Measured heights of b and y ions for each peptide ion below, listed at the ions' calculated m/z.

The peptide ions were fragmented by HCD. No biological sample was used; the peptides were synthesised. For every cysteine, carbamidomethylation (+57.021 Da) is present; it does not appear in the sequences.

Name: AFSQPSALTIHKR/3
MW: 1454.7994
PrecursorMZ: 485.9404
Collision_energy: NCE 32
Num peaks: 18
175.119 20 y1
219.113 23 b2
303.214 5 y2
306.145 4 b3
327.706 2 y5^2+
384.248 3 y6^2+
419.767 8 y7^2+
440.273 10 y3
463.283 11 y8^2+
511.809 100 y9^2+
553.357 11 y4
619.354 7 y11^2+
654.405 25 y5
767.489 18 y6
802.409 2 b8
838.526 12 y7
925.558 17 y8
1022.611 41 y9

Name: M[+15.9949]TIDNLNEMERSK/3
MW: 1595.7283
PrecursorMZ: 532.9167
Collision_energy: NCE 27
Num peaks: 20
147.113 5 y1
195.627 2 y3^2+
234.145 2 y2
249.090 15 b2
325.668 5 y5^2+
362.174 8 b3
390.189 4 y6^2+
447.211 12 y7^2+
503.753 9 y8^2+
519.289 9 y4
560.774 24 y9^2+
591.244 7 b5
618.288 100 y10^2+
650.329 11 y5
674.830 84 y11^2+
704.328 3 b6
725.354 24 y12^2+
779.372 16 y6
893.415 14 y7
1006.499 2 y8

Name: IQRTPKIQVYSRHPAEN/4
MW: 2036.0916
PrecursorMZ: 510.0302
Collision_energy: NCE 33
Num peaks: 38
133.061 40 y1
242.150 6 b2
242.154 6 b6^3+
250.153 1 b4^2+
262.103 7 y2
284.130 1 y5^2+
298.679 1 b5^2+
322.535 1 b8^3+
333.140 2 y3
362.727 9 b6^2+
398.251 3 b3
419.269 11 b7^2+
430.193 13 y4
483.298 12 b8^2+
487.228 1 y8^2+
490.956 15 b12^3+
499.299 6 b4
513.607 1 y13^3+
532.832 10 b9^2+
536.642 100 b13^3+
567.252 1 y5
568.993 16 b14^3+
592.672 48 b15^3+
599.324 2 y15^3+
600.791 2 y10^2+
614.364 2 b10^2+
635.687 36 b16^3+
642.010 8 y16^3+
657.333 2 y11^2+
721.381 1 y12^2+
723.353 1 y6
724.446 12 b6
735.931 23 b12^2+
804.460 16 b13^2+
810.385 3 y7
837.531 3 b7
973.449 2 y8
1072.517 1 y9

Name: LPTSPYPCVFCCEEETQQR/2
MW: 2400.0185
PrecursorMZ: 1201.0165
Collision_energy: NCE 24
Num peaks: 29
175.119 12 y1
211.144 12 b2
303.178 8 y2
312.192 10 b3
399.224 34 b4
431.236 8 y3
496.277 5 b5
532.284 15 y4
659.340 82 b6
661.326 11 y5
790.369 12 y6
871.850 44 y13^2+
916.423 5 b8
919.412 7 y7
1001.908 100 y15^2+
1015.492 19 b9
1045.424 44 y16^2+
1079.442 9 y8
1095.948 13 y17^2+
1144.474 46 y18^2+
1162.560 7 b10
1239.473 23 y9
1322.591 4 b11
1386.541 28 y10
1485.610 7 y11
1611.664 4 b13
1645.640 4 y12
1742.693 73 y13
1905.756 5 y14

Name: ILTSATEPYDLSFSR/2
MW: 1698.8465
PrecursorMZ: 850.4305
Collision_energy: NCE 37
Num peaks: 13
175.119 46 y1
227.175 46 b2
262.151 12 y2
328.223 8 b3
409.219 8 y3
496.251 20 y4
609.336 53 y5
724.362 11 y6
984.479 100 y8
1113.521 11 y9
1214.569 32 y10
1372.638 17 y12
1473.686 11 y13

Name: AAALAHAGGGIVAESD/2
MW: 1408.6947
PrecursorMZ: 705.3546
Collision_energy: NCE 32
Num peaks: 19
134.045 38 y1
143.081 6 b2
214.119 7 b3
221.077 65 y2
350.119 6 y3
389.204 3 b10^2+
421.157 4 y4
445.746 14 b11^2+
495.280 24 b12^2+
520.225 5 y5
535.299 17 b6
606.336 24 b7
663.357 14 b8
720.379 4 b9
777.400 40 b10
890.484 100 b11
989.553 57 b12
1060.590 30 b13
1189.632 16 b14

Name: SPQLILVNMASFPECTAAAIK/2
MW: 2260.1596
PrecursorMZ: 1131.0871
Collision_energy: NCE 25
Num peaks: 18
147.113 4 y1
426.235 38 b4
539.319 50 b5
652.403 46 b6
751.471 45 b7
865.514 9 b8
960.482 100 y9
996.555 9 b9
1067.592 33 b10
1107.550 39 y10
1154.624 8 b11
1194.582 59 y11
1265.620 44 y12
1301.692 9 b12
1396.660 26 y13
1510.703 71 y14
1609.771 35 y15
1722.855 31 y16

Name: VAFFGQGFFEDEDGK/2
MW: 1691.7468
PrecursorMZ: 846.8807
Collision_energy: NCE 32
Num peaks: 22
147.113 5 y1
171.113 50 b2
204.134 27 y2
318.181 63 b3
319.161 21 y3
448.204 23 y4
465.250 4 b4
522.271 4 b5
563.231 41 y5
586.249 3 y10^2+
650.330 3 b6
688.294 4 y12^2+
692.273 36 y6
761.828 4 y13^2+
839.342 60 y7
854.420 1 b8
986.410 28 y8
1043.432 100 y9
1171.490 10 y10
1228.512 97 y11
1375.580 33 y12
1522.649 6 y13

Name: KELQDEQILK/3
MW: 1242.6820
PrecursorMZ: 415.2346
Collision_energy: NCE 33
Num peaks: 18
147.113 100 y1
187.144 4 y3^2+
250.147 2 b4^2+
251.173 1 y4^2+
258.145 19 b2
260.197 90 y2
307.661 1 b5^2+
371.229 62 b3
373.281 34 y3
437.237 3 y7^2+
499.287 10 b4
501.340 22 y4
614.314 29 b5
630.382 12 y5
743.357 10 b6
745.409 12 y6
871.416 5 b7
984.500 2 b8

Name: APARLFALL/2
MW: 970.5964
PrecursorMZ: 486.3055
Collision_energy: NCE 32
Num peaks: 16
132.102 29 y1
169.097 2 b2
245.186 16 y2
328.698 16 b6^2+
364.216 10 b7^2+
396.235 5 b4
420.758 1 b8^2+
450.787 2 y8^2+
509.319 5 b5
576.376 1 y5
656.388 40 b6
727.425 100 b7
732.477 2 y6
803.514 11 y7
840.509 40 b8
900.567 6 y8

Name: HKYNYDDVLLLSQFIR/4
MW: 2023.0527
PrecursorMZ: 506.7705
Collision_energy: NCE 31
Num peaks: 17
175.119 17 y1
288.203 14 y2
325.685 8 y5^2+
382.227 9 y6^2+
411.182 8 b6^2+
435.271 39 y3
468.696 32 b7^2+
487.917 7 b12^3+
518.230 46 b8^2+
563.330 32 y4
574.772 53 b9^2+
631.314 8 b10^2+
650.362 100 y5
763.446 39 y6
876.530 13 y7
1035.453 10 b8
1148.537 15 b9

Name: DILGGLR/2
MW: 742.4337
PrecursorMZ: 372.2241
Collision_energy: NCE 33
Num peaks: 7
175.119 13 y1
229.118 16 b2
258.169 2 y5^2+
288.203 1 y2
345.224 5 y3
402.246 57 y4
515.330 100 y5